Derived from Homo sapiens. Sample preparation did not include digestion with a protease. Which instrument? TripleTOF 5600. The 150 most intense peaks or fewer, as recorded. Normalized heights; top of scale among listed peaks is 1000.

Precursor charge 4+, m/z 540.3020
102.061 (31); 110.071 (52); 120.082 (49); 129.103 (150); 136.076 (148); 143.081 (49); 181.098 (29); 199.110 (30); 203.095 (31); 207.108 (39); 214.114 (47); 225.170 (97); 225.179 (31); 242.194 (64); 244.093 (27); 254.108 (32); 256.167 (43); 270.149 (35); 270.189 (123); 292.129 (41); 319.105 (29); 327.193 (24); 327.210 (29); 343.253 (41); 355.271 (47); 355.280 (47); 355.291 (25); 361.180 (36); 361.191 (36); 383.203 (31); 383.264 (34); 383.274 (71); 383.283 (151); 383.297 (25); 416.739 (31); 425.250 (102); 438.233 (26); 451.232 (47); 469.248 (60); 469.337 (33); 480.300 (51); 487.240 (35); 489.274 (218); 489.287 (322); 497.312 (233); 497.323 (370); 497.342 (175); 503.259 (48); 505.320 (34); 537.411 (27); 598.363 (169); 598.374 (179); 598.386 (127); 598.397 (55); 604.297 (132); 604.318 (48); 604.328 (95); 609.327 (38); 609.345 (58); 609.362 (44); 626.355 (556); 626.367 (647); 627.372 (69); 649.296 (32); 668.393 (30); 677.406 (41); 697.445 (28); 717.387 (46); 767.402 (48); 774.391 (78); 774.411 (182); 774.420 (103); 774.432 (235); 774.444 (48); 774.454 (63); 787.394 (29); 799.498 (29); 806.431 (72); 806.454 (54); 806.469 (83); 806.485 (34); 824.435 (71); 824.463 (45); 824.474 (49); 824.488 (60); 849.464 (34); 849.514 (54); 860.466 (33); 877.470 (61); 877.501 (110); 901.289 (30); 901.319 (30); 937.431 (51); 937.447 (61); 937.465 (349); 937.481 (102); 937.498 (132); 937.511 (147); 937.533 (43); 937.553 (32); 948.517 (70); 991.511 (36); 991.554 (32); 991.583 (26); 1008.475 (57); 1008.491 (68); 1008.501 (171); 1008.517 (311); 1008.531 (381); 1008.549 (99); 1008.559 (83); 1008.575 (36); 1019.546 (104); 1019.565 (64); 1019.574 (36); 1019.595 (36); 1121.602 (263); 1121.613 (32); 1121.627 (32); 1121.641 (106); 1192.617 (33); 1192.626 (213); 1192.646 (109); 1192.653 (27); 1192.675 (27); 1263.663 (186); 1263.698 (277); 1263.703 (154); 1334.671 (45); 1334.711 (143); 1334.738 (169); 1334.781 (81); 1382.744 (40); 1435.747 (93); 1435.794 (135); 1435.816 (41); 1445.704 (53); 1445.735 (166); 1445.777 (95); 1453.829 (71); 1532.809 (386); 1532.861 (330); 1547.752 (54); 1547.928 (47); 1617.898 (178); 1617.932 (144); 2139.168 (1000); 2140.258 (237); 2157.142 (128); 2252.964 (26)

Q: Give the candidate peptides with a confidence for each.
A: RIINEPTAAAIAYGLDKREG
Assignment confidence: 90%

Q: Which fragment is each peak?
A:
ion	m/z
y3	361.180
y3(2+)	181.098
y4	489.274
y5	604.297
y6	717.387
y7	774.411
y8	937.481
y8(2+)	469.248
y9	1008.517
y10	1121.602
y11	1192.626
y12	1263.663
y13	1334.711
y14	1435.747
y15	1532.809
b2	270.189
b3	383.274
b4	497.323
b5	626.367
b7	824.463
b4-NH3	480.300
b5-NH3	609.345
b7-H2O	806.454
b8-H2O	877.501
b9-H2O	948.517
b10-H2O	1019.565
a2	242.194
a3	355.280
a5	598.363
int(AAI)	256.167
int(AYG)	292.129
immonium Y	136.076
b5 M+1	627.372

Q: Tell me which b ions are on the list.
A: b2, b3, b4, b5 and b7.

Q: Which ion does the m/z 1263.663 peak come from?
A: At m/z 1263.663 the ion is y12, which denotes the last 12 residues (AAIAYGLDKREG), charge 1+.

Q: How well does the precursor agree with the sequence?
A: The calculated m/z comes out at 540.2958, for an error of +11.4 ppm.

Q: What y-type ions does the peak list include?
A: y3, y4, y5, y6, y7, y8, y9, y10, y11, y12, y13, y14 and y15.